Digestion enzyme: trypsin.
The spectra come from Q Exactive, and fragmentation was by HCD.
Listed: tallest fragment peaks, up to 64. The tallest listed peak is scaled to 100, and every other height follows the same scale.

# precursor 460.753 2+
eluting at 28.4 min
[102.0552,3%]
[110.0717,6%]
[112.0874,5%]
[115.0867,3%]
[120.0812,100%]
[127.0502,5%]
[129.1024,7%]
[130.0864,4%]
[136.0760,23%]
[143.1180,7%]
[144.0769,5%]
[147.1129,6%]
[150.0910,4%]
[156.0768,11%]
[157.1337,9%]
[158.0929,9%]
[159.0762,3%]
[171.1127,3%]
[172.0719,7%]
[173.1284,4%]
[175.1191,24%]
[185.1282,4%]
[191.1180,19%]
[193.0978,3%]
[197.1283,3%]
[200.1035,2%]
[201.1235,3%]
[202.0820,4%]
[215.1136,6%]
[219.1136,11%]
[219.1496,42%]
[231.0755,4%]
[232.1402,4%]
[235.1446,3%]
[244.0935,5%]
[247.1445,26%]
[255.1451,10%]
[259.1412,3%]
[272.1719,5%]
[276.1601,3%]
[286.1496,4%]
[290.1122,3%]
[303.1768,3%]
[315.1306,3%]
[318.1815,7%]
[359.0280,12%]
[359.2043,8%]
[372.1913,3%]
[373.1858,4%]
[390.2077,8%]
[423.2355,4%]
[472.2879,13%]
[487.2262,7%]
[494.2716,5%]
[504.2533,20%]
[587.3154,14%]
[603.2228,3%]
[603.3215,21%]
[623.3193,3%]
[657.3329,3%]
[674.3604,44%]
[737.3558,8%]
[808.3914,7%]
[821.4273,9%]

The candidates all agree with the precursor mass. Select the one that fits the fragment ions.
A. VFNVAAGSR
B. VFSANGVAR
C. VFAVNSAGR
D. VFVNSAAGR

C - VFAVNSAGR. Matched ions (b and y): 5 for A, 5 for B, 10 for C and 6 for D.

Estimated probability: 99%
What each peak is: y1+ 175.1191, y2+ 232.1402, y3+ 303.1768, y4+ 390.2077, y5+ 504.2533, y6+ 603.3215, y7+ 674.3604, y8+ 821.4273, b2+ 247.1445, b3+ 318.1815, y1-NH3+ 158.0929, y2-NH3+ 215.1136, y3-NH3+ 286.1496, y4-NH3+ 373.1858, y5-NH3+ 487.2262, y7-NH3+ 657.3329, a2+ 219.1496, int AV-CO 143.1180, int SA 159.0762, int AV 171.1127, int FA-CO 191.1180, int NS 202.0820, int FA 219.1136, int AVNS 372.1913, immonium R-NH3 112.0874, immonium F 120.0812